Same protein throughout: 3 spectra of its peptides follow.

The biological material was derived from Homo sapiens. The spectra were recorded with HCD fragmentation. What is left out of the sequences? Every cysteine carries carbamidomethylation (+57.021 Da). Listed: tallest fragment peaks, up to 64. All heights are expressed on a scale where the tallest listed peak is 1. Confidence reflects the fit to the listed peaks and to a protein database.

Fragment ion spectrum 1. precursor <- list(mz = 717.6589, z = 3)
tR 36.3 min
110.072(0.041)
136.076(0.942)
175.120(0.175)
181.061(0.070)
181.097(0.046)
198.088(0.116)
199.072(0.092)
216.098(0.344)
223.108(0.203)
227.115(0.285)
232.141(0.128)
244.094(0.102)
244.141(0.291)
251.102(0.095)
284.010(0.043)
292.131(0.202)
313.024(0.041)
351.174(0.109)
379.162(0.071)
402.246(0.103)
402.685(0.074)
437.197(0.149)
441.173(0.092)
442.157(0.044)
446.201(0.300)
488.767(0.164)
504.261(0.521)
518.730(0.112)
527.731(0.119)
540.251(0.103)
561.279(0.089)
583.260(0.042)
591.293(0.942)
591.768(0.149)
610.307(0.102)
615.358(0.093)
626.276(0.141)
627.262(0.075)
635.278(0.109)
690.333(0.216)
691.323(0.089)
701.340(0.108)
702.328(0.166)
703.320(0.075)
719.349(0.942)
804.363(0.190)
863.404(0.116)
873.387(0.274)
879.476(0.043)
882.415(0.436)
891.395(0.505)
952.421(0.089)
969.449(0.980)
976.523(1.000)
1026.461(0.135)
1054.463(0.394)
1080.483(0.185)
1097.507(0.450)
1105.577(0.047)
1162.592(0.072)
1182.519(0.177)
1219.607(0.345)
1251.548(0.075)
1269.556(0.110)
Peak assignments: 175.120 -> y1+ +R, 504.261 -> y4+ +PTM, 591.293 -> y5+ +S, 719.349 -> y6+ +Q, 882.415 -> y7+ +Y, 969.449 -> y8+ +S, 1097.507 -> y9+ +Q, 244.141 -> b2+ +SR, 561.279 -> b5+ +PGY, 804.363 -> b7+ +EN, 402.685 -> b7++, 891.395 -> b8+ +S, 446.201 -> b8++, 1054.463 -> b9+ +Y, 527.731 -> b9++, 1182.519 -> b10+ +Q, 591.768 -> b10++, 1269.556 -> b11+ +S, 635.278 -> b11++, 701.340 -> y6-H2O+, 702.328 -> y6-NH3+, 351.174 -> y6-H2O++, 952.421 -> y8-NH3+, 1080.483 -> y9-NH3+, 540.251 -> y9-H2O++, 227.115 -> b2-NH3+, 873.387 -> b8-H2O+, 437.197 -> b8-H2O++, 518.730 -> b9-H2O++, 1251.548 -> b11-H2O+, 626.276 -> b11-H2O++, 863.404 -> a8+, 1026.461 -> a9+, 198.088 -> internal QS-H2O, 216.098 -> internal QS, 223.108 -> internal SY-CO, 244.094 -> internal EN, 251.102 -> internal SY, 292.131 -> internal YQ, 379.162 -> internal SYQ, 136.076 -> imm Y
Possible sequences:
1) SRPGYENSYQSYQSPTMR, very high

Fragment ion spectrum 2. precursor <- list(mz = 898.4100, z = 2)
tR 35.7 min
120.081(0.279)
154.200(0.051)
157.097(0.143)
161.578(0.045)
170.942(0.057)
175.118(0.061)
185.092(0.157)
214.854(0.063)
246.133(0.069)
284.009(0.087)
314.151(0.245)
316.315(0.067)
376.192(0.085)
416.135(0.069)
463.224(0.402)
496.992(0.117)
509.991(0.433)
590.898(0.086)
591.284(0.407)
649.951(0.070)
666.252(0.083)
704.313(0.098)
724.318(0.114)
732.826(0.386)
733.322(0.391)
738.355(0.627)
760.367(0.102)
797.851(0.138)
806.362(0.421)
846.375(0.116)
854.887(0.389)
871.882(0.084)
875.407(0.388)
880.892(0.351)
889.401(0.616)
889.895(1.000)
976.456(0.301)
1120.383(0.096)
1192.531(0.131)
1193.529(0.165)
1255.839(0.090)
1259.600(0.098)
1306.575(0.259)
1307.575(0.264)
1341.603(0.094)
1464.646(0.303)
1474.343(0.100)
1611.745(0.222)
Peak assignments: 175.118 -> y1+ +R, 376.192 -> y3+ +NS, 463.224 -> y4+ +S, 591.284 -> y5+ +Q, 738.355 -> y6+ +F, 875.407 -> y7+ +H, 976.456 -> y8+ +T, 1192.531 -> y10+ +SE, 1306.575 -> y11+ +N, 704.313 -> y12++ +T, 1464.646 -> y13+ +G, 732.826 -> y13++, 806.362 -> y14++ +F, 854.887 -> y15++ +P, 185.092 -> b2+ +SP, 724.318 -> y13-NH3++, 797.851 -> y14-NH3++, 846.375 -> y15-NH3++, 314.151 -> b3-H2O+, 157.097 -> a2+, 889.401 -> precursor-H2O++, 889.895 -> precursor-NH3++, 120.081 -> imm F, 733.322 -> y13++ isotope, 1193.529 -> y10+ isotope, 1307.575 -> y11+ isotope
Possible sequences:
1) SPFGTNSETHFQSNSR, very high

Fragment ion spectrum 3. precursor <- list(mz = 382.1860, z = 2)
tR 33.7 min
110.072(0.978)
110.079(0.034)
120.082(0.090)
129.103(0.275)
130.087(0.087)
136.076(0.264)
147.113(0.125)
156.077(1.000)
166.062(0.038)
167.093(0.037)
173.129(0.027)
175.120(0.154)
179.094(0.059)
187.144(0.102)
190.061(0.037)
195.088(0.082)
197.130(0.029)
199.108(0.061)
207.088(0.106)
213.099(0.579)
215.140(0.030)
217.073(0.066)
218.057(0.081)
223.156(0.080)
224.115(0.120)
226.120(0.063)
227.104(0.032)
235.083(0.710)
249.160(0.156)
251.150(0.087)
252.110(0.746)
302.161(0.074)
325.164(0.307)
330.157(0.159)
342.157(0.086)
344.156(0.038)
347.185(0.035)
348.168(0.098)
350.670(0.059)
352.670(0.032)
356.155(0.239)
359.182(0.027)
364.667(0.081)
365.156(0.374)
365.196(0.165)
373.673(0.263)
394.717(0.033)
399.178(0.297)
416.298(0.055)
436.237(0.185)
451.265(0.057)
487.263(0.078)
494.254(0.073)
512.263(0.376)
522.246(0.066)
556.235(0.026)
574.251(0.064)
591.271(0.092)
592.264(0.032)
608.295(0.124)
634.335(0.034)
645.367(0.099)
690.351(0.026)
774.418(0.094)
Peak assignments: 156.077 -> y1+ +H, 213.099 -> y2+ +G, 399.178 -> y3+ +W, 512.263 -> y4+ +L, 325.164 -> y5++ +H, 252.110 -> b2+ +NH, 365.196 -> b3+ +L, 608.295 -> b5+ +WG, 195.088 -> y2-H2O+, 494.254 -> y4-H2O+, 235.083 -> b2-NH3+, 347.185 -> b3-H2O+, 348.168 -> b3-NH3+, 591.271 -> b5-NH3+, 224.115 -> a2+, 373.673 -> precursor-NH3++, 223.156 -> internal HL-CO, 251.150 -> internal HL, 110.072 -> imm H
Possible sequences:
1) NHLWGH, very high

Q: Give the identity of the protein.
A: Protein transport protein Sec16B (SEC16B, Q96JE7).

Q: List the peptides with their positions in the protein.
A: SRPGYENSYQSYQSPTMR (99-116), SPFGTNSETHFQSNSR (167-182), NHLWGH (464-469).

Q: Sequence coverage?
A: A total of 40 of 1060 residues (4%).